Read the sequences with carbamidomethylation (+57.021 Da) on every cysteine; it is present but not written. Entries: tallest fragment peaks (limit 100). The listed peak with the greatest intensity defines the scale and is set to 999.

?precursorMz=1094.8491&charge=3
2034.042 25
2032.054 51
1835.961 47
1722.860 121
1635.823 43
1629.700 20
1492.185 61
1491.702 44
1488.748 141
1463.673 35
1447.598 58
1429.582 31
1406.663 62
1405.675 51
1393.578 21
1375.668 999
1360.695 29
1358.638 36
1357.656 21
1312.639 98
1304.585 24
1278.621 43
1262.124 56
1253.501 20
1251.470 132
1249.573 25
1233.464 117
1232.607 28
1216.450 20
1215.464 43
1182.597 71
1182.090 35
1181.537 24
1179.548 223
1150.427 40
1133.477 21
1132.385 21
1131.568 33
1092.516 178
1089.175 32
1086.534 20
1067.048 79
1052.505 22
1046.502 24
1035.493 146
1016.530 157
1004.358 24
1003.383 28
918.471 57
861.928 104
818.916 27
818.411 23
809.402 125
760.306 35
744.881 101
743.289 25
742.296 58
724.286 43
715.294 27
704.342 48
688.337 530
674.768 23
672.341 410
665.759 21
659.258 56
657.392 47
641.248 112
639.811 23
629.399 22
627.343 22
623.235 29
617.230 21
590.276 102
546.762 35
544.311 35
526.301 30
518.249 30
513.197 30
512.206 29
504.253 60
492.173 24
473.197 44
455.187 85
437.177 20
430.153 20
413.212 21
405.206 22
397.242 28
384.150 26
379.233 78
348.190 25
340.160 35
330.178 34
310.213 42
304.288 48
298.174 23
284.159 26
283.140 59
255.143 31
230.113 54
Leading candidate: AGTAGDGETCTETPVISFLPVSGPEHPAGGSQR, confident
Mods: only the fixed ones
Precursor error: -0.1 ppm
Protein match: Inhibitor of cysteine protease 2 (TGGT1_272660, A0A125YVP4)
Residues: 36-68
Residues whose order the peaks leave open: A1-T3, G5-D6, G7-E8, P14-V15, P24-E25, P27-A28, G29-R33
Assigned peaks: 504.253 -> y(5) | 672.341 -> y(7) | 809.402 -> y(8) | 405.206 -> y(8)^2 | 1035.493 -> y(10) | 518.249 -> y(10)^2 | 1092.516 -> y(11) | 546.762 -> y(11)^2 | 1179.548 -> y(12) | 590.276 -> y(12)^2 | 1278.621 -> y(13) | 639.811 -> y(13)^2 | 1375.668 -> y(14) | 688.337 -> y(14)^2 | 1488.748 -> y(15) | 744.881 -> y(15)^2 | 1635.823 -> y(16) | 818.411 -> y(16)^2 | 1722.860 -> y(17) | 861.928 -> y(17)^2 | 918.471 -> y(18)^2 | 2032.054 -> y(20) | 1016.530 -> y(20)^2 | 1067.048 -> y(21)^2 | 1131.568 -> y(22)^2 | 1182.090 -> y(23)^2 | 1262.124 -> y(24)^2 | 1312.639 -> y(25)^2 | 1405.675 -> y(27)^2 | 1491.702 -> y(29)^2 | 230.113 -> b(3) | 473.197 -> b(6) | 659.258 -> b(8) | 760.306 -> b(9) | 1150.427 -> b(12) | 1251.470 -> b(13) | 1447.598 -> b(15) | 1357.656 -> y(14)-H2O | 1358.638 -> y(14)-NH3 | 283.140 -> b(4)-H2O | 340.160 -> b(5)-H2O | 455.187 -> b(6)-H2O | 512.206 -> b(7)-H2O | 641.248 -> b(8)-H2O | 742.296 -> b(9)-H2O | 1003.383 -> b(11)-H2O | 1233.464 -> b(13)-H2O | 1429.582 -> b(15)-H2O | 1629.700 -> b(17)-H2O | 1089.175 -> parent-NH3^3 | 284.159 -> int(PVS) | 298.174 -> int(TPV) | 310.213 -> int(PVI) | 330.178 -> int(ISF-H2O) | 348.190 -> int(ISF) | 397.242 -> int(PVIS) | 492.173 -> int(ETCT) | 544.311 -> int(PVISF) | 657.392 -> int(PVISFL) | 818.916 -> y(16)^2 iso1 | 1182.597 -> y(23)^2 iso1

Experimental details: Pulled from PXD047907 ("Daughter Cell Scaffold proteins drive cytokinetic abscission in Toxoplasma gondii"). Source organism: Toxoplasma gondii GT1. Conditions of this sample: material: tachyzoites. Cleavage enzyme: trypsin. Run on Q Exactive.